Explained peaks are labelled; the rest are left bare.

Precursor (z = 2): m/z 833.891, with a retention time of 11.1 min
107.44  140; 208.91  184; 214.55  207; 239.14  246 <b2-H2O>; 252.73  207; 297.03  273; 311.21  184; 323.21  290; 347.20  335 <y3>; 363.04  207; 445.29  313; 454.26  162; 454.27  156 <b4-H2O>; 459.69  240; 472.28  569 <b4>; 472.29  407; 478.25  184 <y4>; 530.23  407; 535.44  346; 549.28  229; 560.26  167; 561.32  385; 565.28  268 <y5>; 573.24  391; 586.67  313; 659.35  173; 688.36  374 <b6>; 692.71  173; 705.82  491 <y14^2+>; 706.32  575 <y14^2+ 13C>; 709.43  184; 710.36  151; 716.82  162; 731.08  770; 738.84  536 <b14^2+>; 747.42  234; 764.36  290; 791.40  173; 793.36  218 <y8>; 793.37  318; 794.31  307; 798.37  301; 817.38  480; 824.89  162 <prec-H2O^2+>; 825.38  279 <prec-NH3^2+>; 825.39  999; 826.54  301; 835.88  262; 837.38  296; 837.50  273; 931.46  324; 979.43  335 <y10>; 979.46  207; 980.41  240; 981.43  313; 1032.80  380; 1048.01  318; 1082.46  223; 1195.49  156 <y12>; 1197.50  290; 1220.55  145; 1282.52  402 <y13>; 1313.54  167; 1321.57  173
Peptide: (ac)-TLKSSEGEGGNSMRTA - 0.99
Mods: acetylation on the N-terminus
Calculated mass: 1665.7628 Da
Explained intensity: 28%
Cleavages seen: 9 of 15
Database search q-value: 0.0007
Taxon: Mus musculus
Precursor neutral mass: 1665.767 Da
Stretches of unproven order: T1-L2, S5-E6, G7-E8, G9-N11, T15-A16

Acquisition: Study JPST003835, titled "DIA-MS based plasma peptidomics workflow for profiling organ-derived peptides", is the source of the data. The sample was taken from Mus musculus. Sample conditions: material: plasma; extract: endogenous peptide extract. The peptides went into the measurement without being digested by a protease. The spectra were recorded on timsTOF HT.